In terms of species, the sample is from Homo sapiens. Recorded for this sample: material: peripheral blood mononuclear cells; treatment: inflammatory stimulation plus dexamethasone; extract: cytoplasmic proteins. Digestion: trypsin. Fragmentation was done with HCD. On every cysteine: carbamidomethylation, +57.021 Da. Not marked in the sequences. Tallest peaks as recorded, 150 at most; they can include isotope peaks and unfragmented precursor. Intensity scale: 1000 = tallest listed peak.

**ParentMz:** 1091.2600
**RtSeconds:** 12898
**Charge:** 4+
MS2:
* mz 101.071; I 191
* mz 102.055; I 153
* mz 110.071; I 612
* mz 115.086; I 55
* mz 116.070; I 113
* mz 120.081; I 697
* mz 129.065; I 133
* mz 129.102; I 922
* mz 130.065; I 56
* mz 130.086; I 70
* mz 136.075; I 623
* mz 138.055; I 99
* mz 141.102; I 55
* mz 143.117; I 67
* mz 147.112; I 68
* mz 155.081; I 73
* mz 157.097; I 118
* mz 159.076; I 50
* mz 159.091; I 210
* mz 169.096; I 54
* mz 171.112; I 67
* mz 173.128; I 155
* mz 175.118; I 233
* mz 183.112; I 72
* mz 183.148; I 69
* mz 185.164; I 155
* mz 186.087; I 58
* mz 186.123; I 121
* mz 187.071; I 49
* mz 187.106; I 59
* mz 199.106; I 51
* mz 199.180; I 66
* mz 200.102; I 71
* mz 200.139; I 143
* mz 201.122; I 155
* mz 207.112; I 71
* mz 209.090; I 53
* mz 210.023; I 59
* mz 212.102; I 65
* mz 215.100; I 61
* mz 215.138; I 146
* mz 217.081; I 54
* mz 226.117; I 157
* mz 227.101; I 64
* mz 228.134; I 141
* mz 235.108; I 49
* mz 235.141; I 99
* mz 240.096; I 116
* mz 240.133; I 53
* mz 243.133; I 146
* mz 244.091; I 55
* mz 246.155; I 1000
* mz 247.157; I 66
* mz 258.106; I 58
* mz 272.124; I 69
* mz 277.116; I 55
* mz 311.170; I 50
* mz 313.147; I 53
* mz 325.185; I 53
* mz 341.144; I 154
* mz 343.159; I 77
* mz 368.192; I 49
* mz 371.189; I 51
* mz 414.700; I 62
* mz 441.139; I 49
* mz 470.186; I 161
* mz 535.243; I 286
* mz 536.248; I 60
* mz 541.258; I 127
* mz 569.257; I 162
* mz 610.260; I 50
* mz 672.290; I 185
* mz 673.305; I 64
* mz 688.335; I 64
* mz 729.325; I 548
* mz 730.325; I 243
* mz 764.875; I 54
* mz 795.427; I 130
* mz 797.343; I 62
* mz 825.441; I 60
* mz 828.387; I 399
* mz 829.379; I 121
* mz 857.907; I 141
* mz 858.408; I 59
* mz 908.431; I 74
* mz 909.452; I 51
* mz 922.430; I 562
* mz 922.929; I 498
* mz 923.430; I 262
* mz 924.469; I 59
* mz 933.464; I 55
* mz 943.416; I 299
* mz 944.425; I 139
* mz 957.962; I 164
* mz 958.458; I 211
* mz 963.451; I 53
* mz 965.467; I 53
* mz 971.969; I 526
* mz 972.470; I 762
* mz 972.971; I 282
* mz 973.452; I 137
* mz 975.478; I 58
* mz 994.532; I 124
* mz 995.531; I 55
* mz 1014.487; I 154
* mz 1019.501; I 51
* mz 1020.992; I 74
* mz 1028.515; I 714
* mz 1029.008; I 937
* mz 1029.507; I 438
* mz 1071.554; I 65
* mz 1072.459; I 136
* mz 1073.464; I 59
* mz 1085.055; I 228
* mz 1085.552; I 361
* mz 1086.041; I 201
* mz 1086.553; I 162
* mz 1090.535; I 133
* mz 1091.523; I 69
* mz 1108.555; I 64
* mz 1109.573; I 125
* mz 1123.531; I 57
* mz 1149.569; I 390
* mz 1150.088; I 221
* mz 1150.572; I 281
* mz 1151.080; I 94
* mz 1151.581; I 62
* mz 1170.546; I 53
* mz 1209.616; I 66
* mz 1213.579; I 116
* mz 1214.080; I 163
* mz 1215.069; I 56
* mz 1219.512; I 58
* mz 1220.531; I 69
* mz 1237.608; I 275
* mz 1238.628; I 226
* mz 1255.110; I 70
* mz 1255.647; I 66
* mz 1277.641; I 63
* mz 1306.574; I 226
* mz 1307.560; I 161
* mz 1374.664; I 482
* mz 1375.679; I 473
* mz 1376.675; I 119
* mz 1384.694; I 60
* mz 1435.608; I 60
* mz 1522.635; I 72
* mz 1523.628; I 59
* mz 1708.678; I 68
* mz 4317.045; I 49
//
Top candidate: VYDVTRFLNEHPGGEEVLLEQAGVDASESFEDVGHSSDAR with an M+1 precursor [high, 85%]
Mods: none | Formula: C187H282N52O69 | Calculated monoisotopic mass: 4360.0156 Da | Matched intensity: 76% | Protein: Cytochrome b5 type B (CYB5B, O43169) | Protein's organism: Homo sapiens | Neutral mass: 4361.011 Da (M+1 peak) | Residues the ladder does not order: V1-L8, P12-G13, G14-E15, A22-G23, S36-D38
Fragment matches: [(101.071, "imm Q"), (102.055, "imm E"), (110.071, "imm H"), (120.081, "imm F"), (129.065, "int AG"), (129.102, "int GV-CO"), (136.075, "imm Y"), (155.081, "int PG"), (157.097, "int GV"), (159.076, "int AS"), (173.128, "int VT-CO"), (175.118, "y1"), (183.112, "int VT-H2O"), (187.071, "int GE"), (187.106, "int DV-CO"), (200.102, "int QA"), (200.139, "int LN-CO"), (201.122, "int VT"), (207.112, "int SF-CO"), (212.102, "int PGG"), (215.100, "int DV"), (215.138, "int LE-CO"), (217.081, "int SE"), (228.134, "int LN"), (235.108, "int SF"), (235.141, "a2"), (240.096, "int EQ-H2O"), (243.133, "int LE"), (244.091, "int NE"), (246.155, "y2"), (247.157, "y2 M+1"), (258.106, "int EQ"), (272.124, "int GVD"), (277.116, "int FE"), (341.144, "int PGGE"), (343.159, "int AGVD"), (371.189, "int LEQ"), (414.700, "y8²⁺"), (470.186, "int PGGEE"), (535.243, "y5"), (536.248, "y5 M+1"), (569.257, "int PGGEEV"), (610.260, "y11²⁺"), (672.290, "y6"), (729.325, "y7"), (730.325, "y7 M+1"), (764.875, "b13²⁺"), (797.343, "y15²⁺"), (828.387, "y8"), (857.907, "b15²⁺"), (858.408, "b15²⁺ M+1"), (922.430, "b16²⁺"), (922.929, "b16²⁺ M+1"), (923.430, "b16²⁺ M+2"), (943.416, "y9"), (944.425, "y9 M+1"), (963.451, "b17-NH3²⁺"), (971.969, "b17²⁺"), (972.470, "b17²⁺ M+1"), (972.971, "b17²⁺ M+2"), (994.532, "b8"), (995.531, "b8 M+1"), (1019.501, "b18-H2O²⁺"), (1028.515, "b18²⁺"), (1029.008, "b18²⁺ M+1"), (1029.507, "b18²⁺ M+2"), (1072.459, "y10"), (1073.464, "y10 M+1"), (1085.055, "b19²⁺"), (1085.552, "b19²⁺ M+1"), (1108.555, "b9"), (1149.569, "b20²⁺"), (1209.616, "a10"), (1213.579, "b21²⁺"), (1214.080, "b21²⁺ M+1"), (1219.512, "y11"), (1237.608, "b10"), (1277.641, "b23²⁺"), (1306.574, "y12"), (1374.664, "b11"), (1375.679, "b11 M+1"), (1376.675, "b11 M+2"), (1384.694, "b25²⁺"), (1435.608, "y13"), (1522.635, "y14"), (1523.628, "y14 M+1"), (1708.678, "y16")]